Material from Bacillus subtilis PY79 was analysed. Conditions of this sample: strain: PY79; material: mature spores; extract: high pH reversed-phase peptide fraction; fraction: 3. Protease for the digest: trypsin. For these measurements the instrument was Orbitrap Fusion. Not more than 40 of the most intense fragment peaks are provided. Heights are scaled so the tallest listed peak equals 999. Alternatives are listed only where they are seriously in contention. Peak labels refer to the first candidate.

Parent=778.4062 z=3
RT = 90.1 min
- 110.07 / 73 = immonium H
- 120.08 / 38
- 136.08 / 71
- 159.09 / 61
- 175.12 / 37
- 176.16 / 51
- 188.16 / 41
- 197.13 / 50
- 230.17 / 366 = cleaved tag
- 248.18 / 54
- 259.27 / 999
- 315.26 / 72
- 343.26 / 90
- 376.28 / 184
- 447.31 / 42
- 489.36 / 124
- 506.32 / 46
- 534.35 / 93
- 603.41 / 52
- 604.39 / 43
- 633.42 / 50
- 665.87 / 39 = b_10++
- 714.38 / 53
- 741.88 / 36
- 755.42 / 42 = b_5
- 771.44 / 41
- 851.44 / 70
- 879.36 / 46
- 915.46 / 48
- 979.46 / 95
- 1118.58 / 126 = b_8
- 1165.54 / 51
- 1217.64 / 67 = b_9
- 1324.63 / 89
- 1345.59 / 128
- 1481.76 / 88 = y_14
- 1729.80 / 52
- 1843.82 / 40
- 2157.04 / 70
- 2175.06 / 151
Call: (tmt)-EVPEAPHEVLLALDATTGQN
Estimated probability: 70%
Alternative assignments: none close